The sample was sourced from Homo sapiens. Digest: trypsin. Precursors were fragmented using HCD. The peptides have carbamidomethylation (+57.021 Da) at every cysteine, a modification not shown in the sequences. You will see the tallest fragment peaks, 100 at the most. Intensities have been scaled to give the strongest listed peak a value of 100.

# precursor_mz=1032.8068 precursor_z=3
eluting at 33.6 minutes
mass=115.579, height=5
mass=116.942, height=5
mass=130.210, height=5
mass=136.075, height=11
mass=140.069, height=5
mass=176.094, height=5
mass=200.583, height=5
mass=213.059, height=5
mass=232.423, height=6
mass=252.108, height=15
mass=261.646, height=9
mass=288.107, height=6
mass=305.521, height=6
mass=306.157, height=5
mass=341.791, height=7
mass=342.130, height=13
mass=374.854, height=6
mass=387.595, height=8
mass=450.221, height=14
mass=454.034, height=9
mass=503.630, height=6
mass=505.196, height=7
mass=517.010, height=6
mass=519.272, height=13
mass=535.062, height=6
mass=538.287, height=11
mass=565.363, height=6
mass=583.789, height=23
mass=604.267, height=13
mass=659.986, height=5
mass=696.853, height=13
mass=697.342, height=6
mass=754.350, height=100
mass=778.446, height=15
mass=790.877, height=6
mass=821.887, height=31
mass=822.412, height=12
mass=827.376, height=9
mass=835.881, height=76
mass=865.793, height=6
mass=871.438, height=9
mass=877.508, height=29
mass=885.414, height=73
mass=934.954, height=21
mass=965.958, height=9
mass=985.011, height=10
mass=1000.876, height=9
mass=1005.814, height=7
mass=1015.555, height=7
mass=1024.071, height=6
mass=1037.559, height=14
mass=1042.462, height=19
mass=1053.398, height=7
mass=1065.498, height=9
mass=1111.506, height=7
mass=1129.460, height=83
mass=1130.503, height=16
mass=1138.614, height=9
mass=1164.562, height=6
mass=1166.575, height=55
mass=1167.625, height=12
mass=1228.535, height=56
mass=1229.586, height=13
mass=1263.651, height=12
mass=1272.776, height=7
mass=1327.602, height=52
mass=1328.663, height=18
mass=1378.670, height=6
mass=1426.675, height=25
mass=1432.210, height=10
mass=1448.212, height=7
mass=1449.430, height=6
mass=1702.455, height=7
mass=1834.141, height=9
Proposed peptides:
  NHARVTVVCEPEDYVVVSTEM(ox)QSSESK: 90%
Modified residues: oxidation on M21 | Explained intensity: 60% | Taxon: Homo sapiens | Neutral mass: 3095.399 Da
Peaks accounted for:
450.221 → y4
1129.460 → y10
1228.535 → y11 +V
1327.602 → y12 +V
1426.675 → y13 +V
252.108 → b2 +NH
778.446 → b7
877.508 → b8 +V
519.272 → b9 2+ +C
1166.575 → b10 +E
583.789 → b10 2+
1263.651 → b11 +P
754.350 → b13 2+ +ED
835.881 → b14 2+ +Y
885.414 → b15 2+ +V
934.954 → b16 2+ +V
827.376 → b14-NH3 2+
342.130 → internal PED
505.196 → internal PEDY
136.075 → Y immonium